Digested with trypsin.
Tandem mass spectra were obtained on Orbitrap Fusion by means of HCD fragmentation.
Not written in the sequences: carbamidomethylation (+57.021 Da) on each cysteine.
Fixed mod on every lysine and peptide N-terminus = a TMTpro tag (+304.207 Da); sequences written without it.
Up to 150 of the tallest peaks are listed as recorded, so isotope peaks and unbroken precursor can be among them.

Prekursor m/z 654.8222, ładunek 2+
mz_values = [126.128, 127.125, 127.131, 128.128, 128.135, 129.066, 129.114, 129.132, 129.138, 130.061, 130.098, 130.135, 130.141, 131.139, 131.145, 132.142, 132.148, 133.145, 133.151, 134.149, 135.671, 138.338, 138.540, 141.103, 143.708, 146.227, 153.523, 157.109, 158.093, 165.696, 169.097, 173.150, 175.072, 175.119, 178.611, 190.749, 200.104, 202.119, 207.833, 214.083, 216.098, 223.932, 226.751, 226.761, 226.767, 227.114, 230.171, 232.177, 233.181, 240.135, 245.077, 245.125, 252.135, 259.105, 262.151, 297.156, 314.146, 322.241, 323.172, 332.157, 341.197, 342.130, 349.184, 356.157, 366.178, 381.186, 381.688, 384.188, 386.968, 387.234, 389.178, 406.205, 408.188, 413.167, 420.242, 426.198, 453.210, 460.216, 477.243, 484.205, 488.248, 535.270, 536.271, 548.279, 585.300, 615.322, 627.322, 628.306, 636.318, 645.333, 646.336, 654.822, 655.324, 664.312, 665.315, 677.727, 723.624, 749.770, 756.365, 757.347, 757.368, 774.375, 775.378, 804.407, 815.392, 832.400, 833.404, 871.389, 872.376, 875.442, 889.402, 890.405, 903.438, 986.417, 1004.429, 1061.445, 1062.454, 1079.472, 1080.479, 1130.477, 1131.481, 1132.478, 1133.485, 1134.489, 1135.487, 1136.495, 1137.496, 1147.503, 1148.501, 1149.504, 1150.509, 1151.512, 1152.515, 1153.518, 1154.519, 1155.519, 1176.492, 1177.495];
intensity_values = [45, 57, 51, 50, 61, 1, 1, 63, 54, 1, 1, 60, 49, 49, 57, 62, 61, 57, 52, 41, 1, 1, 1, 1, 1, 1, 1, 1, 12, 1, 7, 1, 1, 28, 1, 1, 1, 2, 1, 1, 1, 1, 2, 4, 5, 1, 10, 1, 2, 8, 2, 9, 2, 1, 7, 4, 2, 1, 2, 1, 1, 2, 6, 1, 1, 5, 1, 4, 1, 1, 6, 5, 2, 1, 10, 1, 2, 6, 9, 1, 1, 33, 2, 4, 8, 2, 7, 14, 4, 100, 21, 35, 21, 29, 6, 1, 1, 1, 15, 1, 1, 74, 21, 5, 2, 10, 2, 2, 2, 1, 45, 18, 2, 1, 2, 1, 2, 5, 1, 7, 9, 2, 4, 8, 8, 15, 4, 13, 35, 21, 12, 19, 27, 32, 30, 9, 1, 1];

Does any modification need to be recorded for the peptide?
No reportable modification.

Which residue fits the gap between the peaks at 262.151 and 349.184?
That is a gap of 87.033, so it matches serine (S) (residue mass 87.032).

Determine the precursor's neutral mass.
Neutral mass = 2 × (m/z − 1.00728) = 1307.630 Da.

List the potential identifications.
DDEPAAGSSR, probability 99%

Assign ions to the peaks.
126.128 (reporter) | 127.125 (reporter) | 127.131 (reporter) | 128.128 (reporter) | 128.135 (reporter) | 129.066 (internal AG) | 129.114 (imm(R)) | 129.132 (reporter) | 129.138 (reporter) | 130.135 (reporter) | 130.141 (reporter) | 131.139 (reporter) | 131.145 (reporter) | 132.142 (reporter) | 132.148 (reporter) | 133.145 (reporter) | 133.151 (reporter) | 134.149 (reporter) | 141.103 (internal PA-CO) | 157.109 (y1-H2O) | 158.093 (y1-NH3) | 169.097 (internal PA) | 175.072 (internal SS) | 175.119 (y1) | 200.104 (internal AAG) | 216.098 (internal AGS) | 240.135 (internal PAA) | 245.077 (internal DE) | 245.125 (y2-NH3) | 262.151 (y2) | 297.156 (internal PAAG) | 323.172 (y7++) | 332.157 (y3-NH3) | 342.130 (internal DEP) | 349.184 (y3) | 384.188 (internal PAAGS) | 389.178 (y4-NH3) | 406.205 (y4) | 413.167 (internal DEPA) | 420.242 (b1) | 460.216 (y5-NH3) | 477.243 (y5) | 535.270 (b2) | 536.271 (b2 isotope) | 548.279 (y6) | 627.322 (y7-H2O) | 628.306 (y7-NH3) | 636.318 (a3) | 645.333 (y7) | 646.336 (y7 isotope) | 654.822 (p++) | 655.324 (p++ isotope) | 664.312 (b3) | 665.315 (b3 isotope) | 756.365 (y8-H2O) | 757.347 (y8-NH3) | 757.368 (y8-H2O isotope) | 774.375 (y8) | 775.378 (y8 isotope) | 804.407 (a5) | 832.400 (b5) | 833.404 (b5 isotope) | 871.389 (y9-H2O) | 872.376 (y9-NH3) | 875.442 (a6) | 889.402 (y9) | 890.405 (y9 isotope) | 903.438 (b6)

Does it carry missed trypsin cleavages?
The peptide contains none.

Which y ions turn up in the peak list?
y1, y2, y3, y4, y5, y6, y7, y8 and y9.

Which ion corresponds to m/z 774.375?
The annotation at m/z 774.375 is y8, which stands for the last 8 residues (EPAAGSSR), charge 1+.

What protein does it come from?
Rab11 family-interacting protein 5 (Rab11fip5, A0A0G2K1W1), residues 6 to 15.